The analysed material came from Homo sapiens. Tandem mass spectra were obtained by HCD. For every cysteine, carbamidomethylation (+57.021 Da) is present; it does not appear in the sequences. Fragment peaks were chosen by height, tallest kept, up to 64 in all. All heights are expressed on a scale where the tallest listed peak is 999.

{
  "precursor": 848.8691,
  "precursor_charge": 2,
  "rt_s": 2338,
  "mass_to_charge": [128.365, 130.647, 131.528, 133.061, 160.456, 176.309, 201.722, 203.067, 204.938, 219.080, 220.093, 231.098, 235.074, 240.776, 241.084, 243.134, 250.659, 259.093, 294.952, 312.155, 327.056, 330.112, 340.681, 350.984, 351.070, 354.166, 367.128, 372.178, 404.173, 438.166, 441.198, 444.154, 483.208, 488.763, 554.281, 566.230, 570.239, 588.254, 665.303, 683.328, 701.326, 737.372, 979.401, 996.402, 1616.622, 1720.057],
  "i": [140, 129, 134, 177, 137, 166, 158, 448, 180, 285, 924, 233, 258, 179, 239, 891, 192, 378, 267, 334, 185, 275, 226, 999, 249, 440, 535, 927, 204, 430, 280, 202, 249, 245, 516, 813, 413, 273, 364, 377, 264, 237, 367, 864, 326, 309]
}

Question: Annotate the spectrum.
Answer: 133.061 y1+ +N | 220.093 y2+ +S | 367.128 y3+ +M(ox) | 438.166 y4+ +A | 566.230 y5+ +Q | 665.303 y6+ +V | 996.402 y9+ +SED | 259.093 b2+ +EE | 372.178 b3+ +L | 588.254 b5+ +ES | 701.326 b6+ +I | 203.067 y2-NH3+ | 241.084 b2-H2O+ | 354.166 b3-H2O+ | 483.208 b4-H2O+ | 570.239 b5-H2O+ | 683.328 b6-H2O+ | 231.098 a2+ | 219.080 int(AM(ox)) | 235.074 int(M(ox)S) | 243.134 int(EL)

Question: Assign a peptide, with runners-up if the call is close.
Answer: EELESISEDVQAM(ox)SN - 0.99

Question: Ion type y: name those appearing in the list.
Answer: y1, y2, y3, y4, y5, y6 and y9.

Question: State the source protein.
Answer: Conserved oligomeric Golgi complex subunit 6 (COG6, Q9Y2V7), residues 99 to 113.

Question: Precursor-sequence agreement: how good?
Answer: Using the theoretical m/z of 848.8645, one obtains an error of +5.4 ppm.